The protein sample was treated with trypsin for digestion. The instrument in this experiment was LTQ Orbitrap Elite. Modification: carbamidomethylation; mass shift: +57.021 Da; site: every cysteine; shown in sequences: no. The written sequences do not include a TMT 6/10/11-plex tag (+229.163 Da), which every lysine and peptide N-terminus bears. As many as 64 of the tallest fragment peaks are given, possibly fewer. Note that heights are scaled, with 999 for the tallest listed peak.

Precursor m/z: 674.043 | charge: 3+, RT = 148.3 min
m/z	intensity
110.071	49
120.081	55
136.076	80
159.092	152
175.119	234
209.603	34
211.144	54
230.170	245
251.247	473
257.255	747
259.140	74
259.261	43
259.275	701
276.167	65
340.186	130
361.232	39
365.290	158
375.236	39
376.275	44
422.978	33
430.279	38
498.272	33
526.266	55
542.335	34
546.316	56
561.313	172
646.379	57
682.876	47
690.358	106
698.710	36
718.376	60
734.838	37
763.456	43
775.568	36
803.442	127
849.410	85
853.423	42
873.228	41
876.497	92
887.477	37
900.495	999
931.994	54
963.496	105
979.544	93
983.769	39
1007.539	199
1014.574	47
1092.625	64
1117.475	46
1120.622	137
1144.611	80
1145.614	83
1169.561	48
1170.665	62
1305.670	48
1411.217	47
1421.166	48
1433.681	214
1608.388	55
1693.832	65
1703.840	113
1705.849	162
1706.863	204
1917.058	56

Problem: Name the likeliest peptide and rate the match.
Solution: KCEMIPIEWVTR
Assignment confidence: 99%

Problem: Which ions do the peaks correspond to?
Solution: 159.09 is W immonium, 175.12 is y1, 230.17 is whole tag, 259.14 is y2-NH3, 276.17 is y2, 340.19 is int(PIE), 375.24 is y3, 526.27 is int(PIEW), 561.31 is y4, 690.36 is y5, 803.44 is y6, 876.50 is b3, 900.50 is y7, 979.54 is a4, 1007.54 is b4, 1092.63 is a5, 1120.62 is b5, 1144.61 is y9, 1145.61 is y9 M+1, 1433.68 is y11

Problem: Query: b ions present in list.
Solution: b3, b4 and b5.

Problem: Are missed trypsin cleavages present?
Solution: Yes; the enzyme missed 1, after K1.